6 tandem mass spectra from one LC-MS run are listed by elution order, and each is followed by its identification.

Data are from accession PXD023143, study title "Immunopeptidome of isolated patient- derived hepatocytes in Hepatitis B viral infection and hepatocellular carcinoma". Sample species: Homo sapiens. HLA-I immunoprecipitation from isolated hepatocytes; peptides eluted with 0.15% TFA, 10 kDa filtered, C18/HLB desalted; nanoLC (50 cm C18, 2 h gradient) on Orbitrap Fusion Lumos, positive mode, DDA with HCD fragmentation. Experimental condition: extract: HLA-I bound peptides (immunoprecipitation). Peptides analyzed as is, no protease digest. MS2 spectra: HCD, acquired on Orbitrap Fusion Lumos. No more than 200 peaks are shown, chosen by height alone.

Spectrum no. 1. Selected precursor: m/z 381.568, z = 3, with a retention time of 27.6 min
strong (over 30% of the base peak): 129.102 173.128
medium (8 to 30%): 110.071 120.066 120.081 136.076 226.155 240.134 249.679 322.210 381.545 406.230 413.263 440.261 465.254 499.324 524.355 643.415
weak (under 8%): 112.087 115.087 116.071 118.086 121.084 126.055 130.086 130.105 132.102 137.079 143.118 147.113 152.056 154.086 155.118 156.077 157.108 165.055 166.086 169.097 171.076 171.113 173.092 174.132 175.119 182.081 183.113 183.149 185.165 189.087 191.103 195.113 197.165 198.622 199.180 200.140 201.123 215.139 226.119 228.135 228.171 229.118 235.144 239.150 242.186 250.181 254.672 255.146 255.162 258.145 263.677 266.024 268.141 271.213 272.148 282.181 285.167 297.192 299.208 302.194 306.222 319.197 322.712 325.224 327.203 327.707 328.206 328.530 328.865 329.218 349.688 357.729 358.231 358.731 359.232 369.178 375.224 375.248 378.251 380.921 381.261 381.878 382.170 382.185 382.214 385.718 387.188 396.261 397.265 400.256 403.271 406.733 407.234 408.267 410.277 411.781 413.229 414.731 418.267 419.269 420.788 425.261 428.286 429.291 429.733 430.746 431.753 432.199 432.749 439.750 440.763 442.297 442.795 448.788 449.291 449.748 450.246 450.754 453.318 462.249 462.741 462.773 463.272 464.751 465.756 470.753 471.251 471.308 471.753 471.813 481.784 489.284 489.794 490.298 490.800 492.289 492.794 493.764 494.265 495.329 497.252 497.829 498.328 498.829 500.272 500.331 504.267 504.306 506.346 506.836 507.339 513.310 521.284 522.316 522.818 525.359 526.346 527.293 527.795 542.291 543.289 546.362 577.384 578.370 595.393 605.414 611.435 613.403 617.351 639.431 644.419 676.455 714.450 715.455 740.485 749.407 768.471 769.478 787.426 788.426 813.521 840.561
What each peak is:
- immonium R-NH3, 112.087
- y1+, 118.086
- b3-NH3++, 198.622
- y2-H2O+, 229.118
- b4-H2O++, 254.672
- b4-NH3++, 255.162
- b4++, 263.677
- b2-NH3+, 268.141
- b2+, 285.167
- y3+, 375.224
- b3+, 413.263
- b7++, 448.788
- b7++ M+1, 449.291
- y4+, 504.267
- b8-H2O++, 504.306
- b8++, 513.310
- b4+, 526.346
- a5+, 611.435
- y5+, 617.351
- b5+, 639.431
- b6+, 768.471
- b6+ M+1, 769.478
Interpretation: RQKLIEKEV
Posterior probability: 0.90
Likely interfering peptide: SLKVAPKVKAT [z=3] - y1+ 120.066, y2+ 191.103, b2+ 201.123, y3+ 319.197, b3+ 329.218, y4+ 418.267, b4+ 428.286, b5+ 499.324, y5+ 546.362, y6+ 643.415, y7+ 714.450, y8+ 813.521

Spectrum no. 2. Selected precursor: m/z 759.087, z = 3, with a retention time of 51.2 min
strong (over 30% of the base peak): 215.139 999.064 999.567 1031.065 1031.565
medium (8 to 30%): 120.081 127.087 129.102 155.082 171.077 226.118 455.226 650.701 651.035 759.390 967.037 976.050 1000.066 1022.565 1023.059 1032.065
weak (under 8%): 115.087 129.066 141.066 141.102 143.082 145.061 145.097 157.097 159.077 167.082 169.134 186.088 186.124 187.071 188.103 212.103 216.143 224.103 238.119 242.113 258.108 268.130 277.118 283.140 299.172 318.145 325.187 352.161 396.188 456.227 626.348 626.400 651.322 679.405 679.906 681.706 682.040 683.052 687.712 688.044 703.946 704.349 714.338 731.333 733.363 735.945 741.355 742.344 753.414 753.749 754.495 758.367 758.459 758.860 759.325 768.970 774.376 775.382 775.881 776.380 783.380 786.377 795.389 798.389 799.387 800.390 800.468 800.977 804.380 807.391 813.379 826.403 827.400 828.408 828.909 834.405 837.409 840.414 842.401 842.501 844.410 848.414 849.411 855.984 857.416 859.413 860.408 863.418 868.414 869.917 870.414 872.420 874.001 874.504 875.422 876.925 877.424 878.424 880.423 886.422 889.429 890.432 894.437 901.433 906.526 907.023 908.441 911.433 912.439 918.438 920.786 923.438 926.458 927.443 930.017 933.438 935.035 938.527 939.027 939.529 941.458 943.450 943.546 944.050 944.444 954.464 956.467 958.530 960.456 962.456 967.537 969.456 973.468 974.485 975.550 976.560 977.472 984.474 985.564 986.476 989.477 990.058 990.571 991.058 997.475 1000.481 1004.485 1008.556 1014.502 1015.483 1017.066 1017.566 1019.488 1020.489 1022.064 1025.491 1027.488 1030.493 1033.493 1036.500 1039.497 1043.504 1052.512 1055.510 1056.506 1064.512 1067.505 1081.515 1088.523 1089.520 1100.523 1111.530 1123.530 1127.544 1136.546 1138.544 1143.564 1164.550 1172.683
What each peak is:
- immonium F, 120.081
- b3-H2O++, 169.134
- y2+, 215.139
- y2+ M+1, 216.143
- internal-GQP, 283.140
- y3-H2O+, 325.187
- b5+, 626.400
- b12++, 679.405
- b12++ M+1, 679.906
- b13++, 735.945
- precursor-NH3+++, 753.414
- precursor-NH3+++ M+1, 753.749
- b6+, 754.495
- b14++, 800.468
- b15++, 874.001
- b15++ M+1, 874.504
- y8-NH3+, 901.433
- b16-NH3++, 930.017
- b16++, 938.527
- b16++ M+1, 939.027
- b16++ M+2, 939.529
- b17-NH3++, 958.530
- b17++, 967.037
- b17++ M+1, 967.537
- b18-H2O++, 1022.064
- b18-H2O++ M+1, 1022.565
- b18-H2O++ M+2, 1023.059
- b18++, 1031.065
- b18++ M+1, 1031.565
- b18++ M+2, 1032.065
- b10+, 1172.683
Interpretation: KIIRDKGTM[+15.9949]LGKIEFEGQPV
Posterior probability: 0.90

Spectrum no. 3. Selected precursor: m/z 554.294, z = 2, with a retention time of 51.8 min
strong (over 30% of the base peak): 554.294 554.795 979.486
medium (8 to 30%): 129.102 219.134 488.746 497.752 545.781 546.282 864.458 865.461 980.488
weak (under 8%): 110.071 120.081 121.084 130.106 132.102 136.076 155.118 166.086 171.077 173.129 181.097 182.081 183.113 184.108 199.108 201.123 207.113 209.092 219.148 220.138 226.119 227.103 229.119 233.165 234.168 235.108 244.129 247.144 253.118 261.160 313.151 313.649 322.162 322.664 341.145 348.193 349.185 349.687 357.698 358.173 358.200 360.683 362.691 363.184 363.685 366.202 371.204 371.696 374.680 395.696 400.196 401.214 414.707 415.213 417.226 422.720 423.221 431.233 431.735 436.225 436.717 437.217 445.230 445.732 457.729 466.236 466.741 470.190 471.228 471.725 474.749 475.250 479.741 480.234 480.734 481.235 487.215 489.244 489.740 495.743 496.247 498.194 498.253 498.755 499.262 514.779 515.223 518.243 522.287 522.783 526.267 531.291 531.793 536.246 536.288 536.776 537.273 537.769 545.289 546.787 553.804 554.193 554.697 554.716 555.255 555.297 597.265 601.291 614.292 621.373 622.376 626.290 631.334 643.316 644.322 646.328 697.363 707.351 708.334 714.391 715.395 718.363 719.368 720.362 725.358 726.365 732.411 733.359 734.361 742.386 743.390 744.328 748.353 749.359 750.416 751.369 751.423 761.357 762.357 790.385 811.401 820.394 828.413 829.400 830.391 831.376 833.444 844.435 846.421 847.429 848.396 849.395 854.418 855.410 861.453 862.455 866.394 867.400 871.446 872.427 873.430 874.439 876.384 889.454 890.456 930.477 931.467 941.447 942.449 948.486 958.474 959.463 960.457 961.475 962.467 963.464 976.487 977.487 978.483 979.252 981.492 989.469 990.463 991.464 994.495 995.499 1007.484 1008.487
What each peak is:
- immonium F, 120.081
- immonium F M+1, 121.084
- y1+, 132.102
- y2-H2O+, 201.123
- y2+, 219.134
- internal-VF-CO, 219.148
- y2+ M+1, 220.138
- b2-H2O+, 226.119
- b2-NH3+, 227.103
- b4-H2O++, 235.108
- b2+, 244.129
- internal-VF, 247.144
- b5-NH3++, 313.649
- b5++, 322.162
- b5++ M+1, 322.664
- b3-NH3+, 341.145
- y3-H2O+, 348.193
- b3+, 358.173
- b6-H2O++, 362.691
- b6-NH3++, 363.184
- b6-NH3++ M+1, 363.685
- y3+, 366.202
- b6++, 371.696
- internal-NER, 400.196
- b7-H2O++, 436.225
- b7-NH3++, 436.717
- b7-NH3++ M+1, 437.217
- b7++, 445.230
- b7++ M+1, 445.732
- b4-NH3+, 470.190
- b8-H2O++, 479.741
- b8-NH3++, 480.234
- b8-NH3++ M+1, 480.734
- b8-NH3++ M+2, 481.235
- b4+, 487.215
- b8++, 488.746
- b8++ M+1, 489.244
- internal-NERV, 499.262
- internal-DNER, 515.223
- precursor-H2O++, 545.289
- precursor-NH3++, 545.781
- precursor-NH3++ M+1, 546.282
- precursor-NH3++ M+2, 546.787
- precursor++, 554.294
- precursor++ M+1, 554.795
- precursor++ M+2, 555.297
- y5+, 621.373
- y5+ M+1, 622.376
- b5-NH3+, 626.290
- b5+, 643.316
- b5+ M+1, 644.322
- a6+, 714.391
- a6+ M+1, 715.395
- b6-NH3+, 725.358
- b6-NH3+ M+1, 726.365
- y6-H2O+, 732.411
- b6+, 742.386
- b6+ M+1, 743.390
- y6+, 750.416
- y6+ M+1, 751.423
- a7+, 861.453
- a7+ M+1, 862.455
- y7+, 864.458
- y7+ M+1, 865.461
- b7-H2O+, 871.446
- b7-NH3+, 872.427
- b7-NH3+ M+1, 873.430
- b7-NH3+ M+2, 874.439
- b7+, 889.454
- b7+ M+1, 890.456
- a8+, 948.486
- b8-H2O+, 958.474
- b8-NH3+, 959.463
- y8-H2O+, 961.475
- y8-NH3+, 962.467
- y8-NH3+ M+1, 963.464
- b8+, 976.487
- b8+ M+1, 977.487
- b8+ M+2, 978.483
- y8+, 979.486
- y8+ M+1, 980.488
- y8+ M+2, 981.492
Interpretation: KDNERVFSL
Posterior probability: 0.99

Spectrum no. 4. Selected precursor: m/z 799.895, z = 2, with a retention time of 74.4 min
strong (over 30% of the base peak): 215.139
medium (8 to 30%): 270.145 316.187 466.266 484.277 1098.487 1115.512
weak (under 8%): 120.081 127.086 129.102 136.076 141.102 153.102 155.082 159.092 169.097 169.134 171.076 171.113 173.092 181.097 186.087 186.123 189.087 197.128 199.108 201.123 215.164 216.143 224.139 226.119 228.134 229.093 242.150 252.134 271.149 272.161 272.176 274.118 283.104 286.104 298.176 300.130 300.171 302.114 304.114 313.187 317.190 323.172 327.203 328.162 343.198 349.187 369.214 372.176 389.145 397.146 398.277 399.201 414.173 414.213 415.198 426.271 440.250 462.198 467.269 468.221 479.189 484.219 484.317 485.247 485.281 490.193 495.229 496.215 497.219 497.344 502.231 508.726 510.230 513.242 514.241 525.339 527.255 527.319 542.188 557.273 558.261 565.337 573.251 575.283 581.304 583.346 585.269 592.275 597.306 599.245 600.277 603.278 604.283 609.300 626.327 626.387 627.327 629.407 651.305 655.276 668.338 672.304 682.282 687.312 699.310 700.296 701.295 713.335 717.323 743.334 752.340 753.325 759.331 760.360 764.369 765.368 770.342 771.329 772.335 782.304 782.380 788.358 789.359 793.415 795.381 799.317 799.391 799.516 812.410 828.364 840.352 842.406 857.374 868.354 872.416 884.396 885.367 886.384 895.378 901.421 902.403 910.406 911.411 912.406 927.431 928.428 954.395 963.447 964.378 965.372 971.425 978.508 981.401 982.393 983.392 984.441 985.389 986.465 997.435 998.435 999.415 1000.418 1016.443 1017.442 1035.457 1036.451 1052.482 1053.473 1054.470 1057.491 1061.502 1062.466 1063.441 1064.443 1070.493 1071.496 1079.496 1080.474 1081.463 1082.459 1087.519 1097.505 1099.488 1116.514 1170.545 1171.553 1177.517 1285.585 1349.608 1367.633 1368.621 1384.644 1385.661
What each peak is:
- internal-PA-CO, 141.102
- internal-AT-H2O, 155.082
- immonium W, 159.092
- internal-PA, 169.097
- b2-H2O+, 171.076
- internal-TP-CO, 171.113
- internal-AT, 173.092
- internal-TP-H2O, 181.097
- internal-NA, 186.087
- b2+, 189.087
- y2-H2O+, 197.128
- internal-TP, 199.108
- y2+, 215.139
- y2+ M+1, 216.143
- internal-LN, 228.134
- internal-NN, 229.093
- internal-PAT-H2O, 252.134
- internal-PAT, 270.145
- internal-PAT M+1, 271.149
- internal-WL-CO, 272.176
- internal-DW-CO, 274.118
- b3-H2O+, 286.104
- y3-H2O+, 298.176
- internal-NAN, 300.130
- internal-WL, 300.171
- internal-DW, 302.114
- b3+, 304.114
- y3+, 316.187
- y3+ M+1, 317.190
- internal-NNV, 328.162
- y4-H2O+, 369.214
- internal-SDW, 389.145
- internal-ANNV, 399.201
- internal-NANN, 414.173
- internal-WLN, 414.213
- internal-DWL, 415.198
- a4+, 462.198
- y5-H2O+, 466.266
- y5-H2O+ M+1, 467.269
- y5+, 484.277
- internal-WLNA, 485.247
- y5+ M+1, 485.281
- b4+, 490.193
- internal-SDWL, 502.231
- y6-H2O+, 565.337
- a5+, 575.283
- y6+, 583.346
- b5-H2O+, 585.269
- b5+, 603.278
- b5+ M+1, 604.283
- b6-H2O+, 699.310
- b6-NH3+, 700.296
- b6-NH3+ M+1, 701.295
- b6+, 717.323
- a7+, 760.360
- b7-H2O+, 770.342
- b7-NH3+, 771.329
- b7-NH3+ M+1, 772.335
- b7+, 788.358
- b7+ M+1, 789.359
- y8-H2O+, 793.415
- b8-H2O+, 884.396
- b8-NH3+, 885.367
- b8+, 902.403
- y10-H2O+, 978.508
- b9-H2O+, 998.435
- b9-NH3+, 999.415
- b9-NH3+ M+1, 1000.418
- b9+, 1016.443
- b9+ M+1, 1017.442
- a10+, 1087.519
- b10-H2O+, 1097.505
- b10-NH3+, 1098.487
- b10-NH3+ M+1, 1099.488
- b10+, 1115.512
- b10+ M+1, 1116.514
- b13-NH3+, 1367.633
- b13+, 1384.644
Interpretation: TSDWLNANNVPATPV
Posterior probability: 0.99

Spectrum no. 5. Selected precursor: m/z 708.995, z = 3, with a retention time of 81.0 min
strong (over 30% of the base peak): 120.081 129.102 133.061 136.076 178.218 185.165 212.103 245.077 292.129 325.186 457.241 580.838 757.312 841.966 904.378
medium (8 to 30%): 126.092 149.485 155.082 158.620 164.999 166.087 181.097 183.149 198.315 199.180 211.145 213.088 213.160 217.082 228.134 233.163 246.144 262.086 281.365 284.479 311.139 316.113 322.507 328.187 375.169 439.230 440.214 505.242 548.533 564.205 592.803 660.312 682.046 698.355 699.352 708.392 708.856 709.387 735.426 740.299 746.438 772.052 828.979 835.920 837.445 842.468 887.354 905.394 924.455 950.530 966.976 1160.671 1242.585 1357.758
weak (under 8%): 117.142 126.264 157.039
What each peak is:
- immonium F, 120.081
- y1+, 133.061
- immonium Y, 136.076
- a2+, 217.082
- y2-H2O+, 228.134
- b2+, 245.077
- y2+, 246.144
- b3+, 316.113
- internal-PNL, 325.186
- internal-LNM[+15.9949], 375.169
- y4-H2O+, 439.230
- y4-NH3+, 440.214
- y4+, 457.241
- b7+, 757.312
- b8-NH3+, 887.354
- b8+, 904.378
Interpretation: DEAQQNAFYQVLNM[+15.9949]PNLN
Posterior probability: 0.90

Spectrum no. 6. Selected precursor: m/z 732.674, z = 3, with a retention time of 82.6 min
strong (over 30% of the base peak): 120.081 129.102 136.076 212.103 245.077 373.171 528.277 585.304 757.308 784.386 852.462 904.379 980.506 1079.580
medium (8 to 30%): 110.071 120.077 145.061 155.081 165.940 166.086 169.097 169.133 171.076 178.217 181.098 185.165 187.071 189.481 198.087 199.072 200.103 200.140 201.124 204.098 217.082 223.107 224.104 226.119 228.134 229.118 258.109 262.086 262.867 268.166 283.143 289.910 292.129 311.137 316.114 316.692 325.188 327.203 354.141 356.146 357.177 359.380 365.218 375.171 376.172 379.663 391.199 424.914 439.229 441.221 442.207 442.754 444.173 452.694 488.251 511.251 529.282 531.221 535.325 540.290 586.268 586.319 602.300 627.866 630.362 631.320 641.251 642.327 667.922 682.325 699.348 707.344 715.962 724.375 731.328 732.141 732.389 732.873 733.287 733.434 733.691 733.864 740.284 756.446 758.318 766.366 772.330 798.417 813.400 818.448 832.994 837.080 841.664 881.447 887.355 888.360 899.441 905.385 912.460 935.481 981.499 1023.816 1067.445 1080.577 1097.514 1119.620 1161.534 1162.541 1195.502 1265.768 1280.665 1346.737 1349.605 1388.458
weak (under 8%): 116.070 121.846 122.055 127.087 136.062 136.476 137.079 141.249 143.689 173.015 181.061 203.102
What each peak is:
- immonium F, 120.081
- immonium Y, 136.076
- immonium Y M+1, 137.079
- y2-NH3+, 187.071
- y2+, 204.098
- a2+, 217.082
- b2+, 245.077
- b3+, 316.114
- internal-PNL, 325.188
- internal-VLN, 327.203
- internal-LNM[+15.9949], 375.171
- internal-LNM[+15.9949] M+1, 376.172
- internal-YQV, 391.199
- internal-PNLN, 439.229
- internal-AQQN, 442.207
- b4+, 444.173
- y5-NH3+, 511.251
- y5+, 528.277
- y5+ M+1, 529.282
- b7-NH3+, 740.284
- b7+, 757.308
- b7+ M+1, 758.318
- y7-NH3+, 772.330
- b8-NH3+, 887.355
- b8-NH3+ M+1, 888.360
- b8+, 904.379
- b8+ M+1, 905.385
- b9+, 1067.445
- b10+, 1195.502
Interpretation: DEAQQNAFYQVLNM[+15.9949]PNLNA
Posterior probability: 0.99